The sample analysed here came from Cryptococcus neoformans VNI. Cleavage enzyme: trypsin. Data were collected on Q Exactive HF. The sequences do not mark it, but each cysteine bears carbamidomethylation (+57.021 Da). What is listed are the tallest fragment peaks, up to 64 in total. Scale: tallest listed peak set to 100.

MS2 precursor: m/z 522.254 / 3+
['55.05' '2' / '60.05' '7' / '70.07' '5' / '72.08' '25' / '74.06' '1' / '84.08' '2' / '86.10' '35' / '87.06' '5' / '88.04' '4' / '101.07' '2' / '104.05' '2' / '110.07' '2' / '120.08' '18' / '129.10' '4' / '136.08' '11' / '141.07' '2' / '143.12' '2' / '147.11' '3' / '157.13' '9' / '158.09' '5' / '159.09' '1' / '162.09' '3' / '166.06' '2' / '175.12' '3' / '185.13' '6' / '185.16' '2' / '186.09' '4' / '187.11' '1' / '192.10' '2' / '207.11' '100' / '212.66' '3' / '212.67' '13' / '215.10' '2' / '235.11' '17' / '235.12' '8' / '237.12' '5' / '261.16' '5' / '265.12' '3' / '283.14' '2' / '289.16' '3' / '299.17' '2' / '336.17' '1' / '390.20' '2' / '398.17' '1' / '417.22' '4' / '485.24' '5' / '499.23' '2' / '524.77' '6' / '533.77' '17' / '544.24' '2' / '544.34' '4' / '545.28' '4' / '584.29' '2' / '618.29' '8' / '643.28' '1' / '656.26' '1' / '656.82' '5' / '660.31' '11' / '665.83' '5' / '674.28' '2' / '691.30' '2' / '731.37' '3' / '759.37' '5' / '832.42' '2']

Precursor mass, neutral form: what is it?
1563.740 Da [(m/z − 1.00728) × 3].

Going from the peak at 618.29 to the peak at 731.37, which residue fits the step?
The two peaks differ by 113.08; this matches leucine or isoleucine (L/I), residue mass 113.08.

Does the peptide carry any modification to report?
No modification to report.

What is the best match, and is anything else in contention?
SFYTPHTLPMEGGK
Certainty: firm, 99%
Lower-ranked matches: none in contention

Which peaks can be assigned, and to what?
147.11 y(1), 74.06 y(1)(2+), 261.16 y(3), 390.20 y(4), 618.29 y(6), 731.37 y(7), 832.42 y(8), 485.24 y(9)(2+), 533.77 y(10)(2+), 584.29 y(11)(2+), 665.83 y(12)(2+), 235.11 b(2), 398.17 b(3), 129.10 y(1)-H2O, 187.11 y(2)-NH3, 524.77 y(10)-H2O(2+), 656.82 y(12)-H2O(2+), 60.05 a(1), 207.11 a(2), 235.12 PH internal, 237.12 YT-CO internal, 265.12 YT internal, 336.17 TPH internal, 499.23 YTPH internal, 70.07 imm P, 84.08 imm K-NH3, 86.10 imm L/I, 104.05 imm M, 110.07 imm H, 120.08 imm F, 136.08 imm Y

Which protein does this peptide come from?
Argonaute (CNAG_04609, J9VW13), residues 117 to 130.

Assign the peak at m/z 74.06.
Peak at m/z 74.06, assigned y(1)(2+): the last residue (K), charge 2+.